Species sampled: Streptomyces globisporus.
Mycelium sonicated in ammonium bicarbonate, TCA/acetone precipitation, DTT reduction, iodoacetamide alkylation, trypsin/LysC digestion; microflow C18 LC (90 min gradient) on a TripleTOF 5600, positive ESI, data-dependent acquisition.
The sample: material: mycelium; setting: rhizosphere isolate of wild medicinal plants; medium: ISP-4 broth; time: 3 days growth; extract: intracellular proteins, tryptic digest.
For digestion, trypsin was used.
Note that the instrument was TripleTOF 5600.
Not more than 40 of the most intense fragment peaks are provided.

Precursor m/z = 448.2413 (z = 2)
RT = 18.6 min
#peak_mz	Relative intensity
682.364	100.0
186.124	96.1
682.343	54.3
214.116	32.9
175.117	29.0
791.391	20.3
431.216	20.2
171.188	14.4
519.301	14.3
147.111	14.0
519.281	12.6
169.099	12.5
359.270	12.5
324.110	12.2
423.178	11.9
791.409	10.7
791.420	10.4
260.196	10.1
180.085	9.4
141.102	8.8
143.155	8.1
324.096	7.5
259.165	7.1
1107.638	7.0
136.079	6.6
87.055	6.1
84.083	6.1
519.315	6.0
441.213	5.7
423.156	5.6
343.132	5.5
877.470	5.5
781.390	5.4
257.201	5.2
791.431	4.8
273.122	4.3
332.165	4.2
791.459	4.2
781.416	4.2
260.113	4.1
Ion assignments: 87.055 a(1)+; 147.111 y(1)+; 186.124 a(2)+; 214.116 b(2)+; 260.196 y(2)+; 359.270 y(3)+; 519.301 y(4)+; 682.364 y(5)+; 781.416 y(6)+
Candidate sequences:
  NVYC(cam)VIK	0.99
Modifications: carbamidomethylation on C4
Calculated mass: 894.4633 Da
Error: +5.3 ppm
Share of listed intensity explained: 47%
Cleavages seen: 6 of 6
Source protein: Small ribosomal subunit protein uS10 (rpsJ, A0A2U8NME1)
Protein positions: 47-53
Protein's organism: Streptomyces globisporus
Order taken from the database: none